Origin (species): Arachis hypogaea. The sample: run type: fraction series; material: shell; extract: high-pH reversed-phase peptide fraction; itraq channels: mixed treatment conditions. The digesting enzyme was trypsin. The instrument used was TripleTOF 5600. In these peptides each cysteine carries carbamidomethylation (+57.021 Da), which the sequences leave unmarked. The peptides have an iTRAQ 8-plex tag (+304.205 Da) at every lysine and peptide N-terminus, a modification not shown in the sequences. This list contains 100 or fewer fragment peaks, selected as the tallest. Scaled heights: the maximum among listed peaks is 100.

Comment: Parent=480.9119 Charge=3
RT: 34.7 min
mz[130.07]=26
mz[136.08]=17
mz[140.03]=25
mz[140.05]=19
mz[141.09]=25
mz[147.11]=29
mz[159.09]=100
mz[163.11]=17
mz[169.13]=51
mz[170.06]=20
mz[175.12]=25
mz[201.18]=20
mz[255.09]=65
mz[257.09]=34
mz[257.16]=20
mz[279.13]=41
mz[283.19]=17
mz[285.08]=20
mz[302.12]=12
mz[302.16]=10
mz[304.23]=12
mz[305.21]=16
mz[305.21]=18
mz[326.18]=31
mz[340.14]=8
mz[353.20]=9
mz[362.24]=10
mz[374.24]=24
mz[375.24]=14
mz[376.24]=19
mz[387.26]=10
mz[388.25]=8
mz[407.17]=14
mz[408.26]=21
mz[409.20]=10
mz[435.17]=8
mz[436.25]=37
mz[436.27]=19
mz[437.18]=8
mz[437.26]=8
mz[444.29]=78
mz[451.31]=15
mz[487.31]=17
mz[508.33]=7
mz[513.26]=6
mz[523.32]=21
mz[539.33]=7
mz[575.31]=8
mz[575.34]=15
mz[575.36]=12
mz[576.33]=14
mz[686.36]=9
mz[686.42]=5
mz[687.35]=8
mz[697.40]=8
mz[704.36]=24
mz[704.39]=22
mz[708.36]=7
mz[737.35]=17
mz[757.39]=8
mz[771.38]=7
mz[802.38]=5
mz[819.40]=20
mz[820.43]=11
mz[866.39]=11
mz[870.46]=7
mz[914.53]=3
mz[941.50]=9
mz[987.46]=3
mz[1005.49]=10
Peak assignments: 175.12: y(1) +R; 387.26: y(3) +LV; 444.29: y(4) +G; 575.34: y(5) +M; 704.39: y(6) +E; 819.40: y(7) +D; 1005.49: y(8) +W; 436.25: b(1) +M; 737.35: b(3) +WD; 866.39: b(4) +E; 257.16: y(2)-NH3; 686.36: y(6)-H2O; 687.35: y(6)-NH3; 802.38: y(7)-NH3; 987.46: y(8)-H2O; 408.26: a(1); 159.09: W immonium
Hits:
- MWDEMGLVR [99%]
Molecular formula: C56[13C]7H101N16[15N]O17S2 | Monoisotopic mass: 1439.7208 Da | Share of listed intensity explained: 32% | Bond coverage: 7 of 8 | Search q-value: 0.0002 | Neutral mass: 1439.714 Da | Stretches of unproven order: L7-V8